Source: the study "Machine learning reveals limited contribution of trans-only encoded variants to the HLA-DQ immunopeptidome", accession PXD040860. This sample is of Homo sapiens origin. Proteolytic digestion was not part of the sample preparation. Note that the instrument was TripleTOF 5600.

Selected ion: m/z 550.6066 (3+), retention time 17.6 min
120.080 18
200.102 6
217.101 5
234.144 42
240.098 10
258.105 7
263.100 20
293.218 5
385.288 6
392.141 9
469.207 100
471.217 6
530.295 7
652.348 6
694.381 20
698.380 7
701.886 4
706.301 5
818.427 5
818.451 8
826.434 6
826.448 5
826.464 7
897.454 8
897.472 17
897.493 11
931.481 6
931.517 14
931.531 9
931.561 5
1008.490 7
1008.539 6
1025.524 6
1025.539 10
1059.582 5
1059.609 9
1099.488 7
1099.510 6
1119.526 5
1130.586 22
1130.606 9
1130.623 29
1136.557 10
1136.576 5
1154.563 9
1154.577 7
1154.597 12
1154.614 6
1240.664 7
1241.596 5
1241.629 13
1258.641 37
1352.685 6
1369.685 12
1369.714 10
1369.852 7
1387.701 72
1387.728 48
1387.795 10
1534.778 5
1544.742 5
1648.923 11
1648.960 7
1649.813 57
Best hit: DFEQAQLERIADSK (confidence 99%)
Modifications: none
Calculated monoisotopic mass: 1648.8057 Da
Precursor error: -4.7 ppm
Cleavages seen: 8 of 13
Protein's organism: Homo sapiens
Measured neutral mass: 1648.798 Da
Residues the ladder does not order: E8-D12, S13-K14
Peak identities:
imm(F) 120.080
y2 234.144
b2 263.100
b3 392.141
y9^2 530.295
y7 818.427
y8 931.517
y9 1059.582
b9-18 1099.510
y10 1130.623
y11-18 1240.664
y11-17 1241.629
y12-18 1369.714
y12 1387.728
y13 1534.778
precursor 1649.813